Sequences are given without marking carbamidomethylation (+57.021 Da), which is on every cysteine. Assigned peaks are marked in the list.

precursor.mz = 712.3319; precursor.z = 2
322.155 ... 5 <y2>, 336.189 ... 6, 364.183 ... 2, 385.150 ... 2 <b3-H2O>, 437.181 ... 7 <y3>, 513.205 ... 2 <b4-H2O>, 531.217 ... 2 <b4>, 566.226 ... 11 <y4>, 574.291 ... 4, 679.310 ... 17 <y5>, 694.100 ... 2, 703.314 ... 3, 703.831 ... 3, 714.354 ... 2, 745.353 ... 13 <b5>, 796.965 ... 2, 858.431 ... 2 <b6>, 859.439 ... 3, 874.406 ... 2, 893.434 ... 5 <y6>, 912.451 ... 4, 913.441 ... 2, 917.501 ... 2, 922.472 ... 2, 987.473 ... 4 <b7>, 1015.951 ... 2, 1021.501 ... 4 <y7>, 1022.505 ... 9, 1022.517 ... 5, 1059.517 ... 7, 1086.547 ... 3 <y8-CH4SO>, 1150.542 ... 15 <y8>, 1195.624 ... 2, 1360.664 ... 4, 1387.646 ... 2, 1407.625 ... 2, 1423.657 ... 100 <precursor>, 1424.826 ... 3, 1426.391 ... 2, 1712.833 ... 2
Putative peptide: SWEQK(hib)LEDM(ox)R - probable
Modified residues: hydroxyisobutyrylation on K5 and oxidation on M9
Formula: C60H94N16O22S
Cleavages seen: 7 of 9
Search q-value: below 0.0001
From protein: Hsp90 co-chaperone Cdc37 (Cdc37, Q61081)
Location: 98-107
Protein's organism: Mus musculus
Measured neutral mass: 1422.649 Da
Stretches of unproven order: S1-W2, M9-R10

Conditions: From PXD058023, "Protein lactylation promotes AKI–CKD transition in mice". Species: Mus musculus. Recorded for this sample: material: kidney. Peptides were produced with trypsin as the protease. Measurements were performed with timsTOF Pro as the instrument. Peaks come from MaxQuant's processed lists, in which most multiply charged fragments are given as 1+.